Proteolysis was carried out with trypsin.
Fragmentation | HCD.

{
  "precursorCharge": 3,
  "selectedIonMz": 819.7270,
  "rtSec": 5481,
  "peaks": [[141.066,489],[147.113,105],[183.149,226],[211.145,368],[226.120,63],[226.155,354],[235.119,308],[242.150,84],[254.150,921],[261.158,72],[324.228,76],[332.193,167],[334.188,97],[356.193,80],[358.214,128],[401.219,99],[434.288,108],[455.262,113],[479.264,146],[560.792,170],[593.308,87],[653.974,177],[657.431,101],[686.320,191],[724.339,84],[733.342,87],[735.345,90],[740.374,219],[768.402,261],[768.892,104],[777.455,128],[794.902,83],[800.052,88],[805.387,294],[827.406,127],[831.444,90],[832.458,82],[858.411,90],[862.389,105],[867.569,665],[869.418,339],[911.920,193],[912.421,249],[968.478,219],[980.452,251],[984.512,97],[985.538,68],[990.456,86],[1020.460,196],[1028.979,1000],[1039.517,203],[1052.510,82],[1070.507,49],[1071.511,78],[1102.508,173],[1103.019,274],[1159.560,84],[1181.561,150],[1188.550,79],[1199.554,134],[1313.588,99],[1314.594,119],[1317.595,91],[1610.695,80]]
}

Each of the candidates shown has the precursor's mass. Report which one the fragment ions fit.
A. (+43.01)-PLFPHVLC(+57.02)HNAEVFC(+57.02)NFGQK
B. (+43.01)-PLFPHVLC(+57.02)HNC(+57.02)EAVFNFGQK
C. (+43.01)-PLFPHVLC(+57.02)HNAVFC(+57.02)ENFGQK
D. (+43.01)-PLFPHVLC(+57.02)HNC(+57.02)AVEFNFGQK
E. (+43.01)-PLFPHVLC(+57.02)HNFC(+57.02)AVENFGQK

D
Matching the b and y ions to the spectrum gives 15 for A, 17 for B, 15 for C, 19 for D and 15 for E.

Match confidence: 99%
Fragment assignments:
mz,ion
141.066,b1
147.113,y1
226.155,a2
235.119,internal PH
254.150,b2
261.158,internal LF
332.193,y3
334.188,internal PHV
358.214,internal LFP
401.219,b3
479.264,y4
593.308,y5
686.320,y17^3
735.345,y18^3
740.374,y6
862.389,y14^2
869.418,y7
911.920,y15^2
912.421,y15^2 iso1
968.478,y8
980.452,y16^2
1020.460,y17-17^2
1028.979,y17^2
1039.517,y9
1102.508,y18^2
1103.019,y18^2 iso1
1199.554,y10
1313.588,y11
1314.594,y11 iso1
1610.695,y13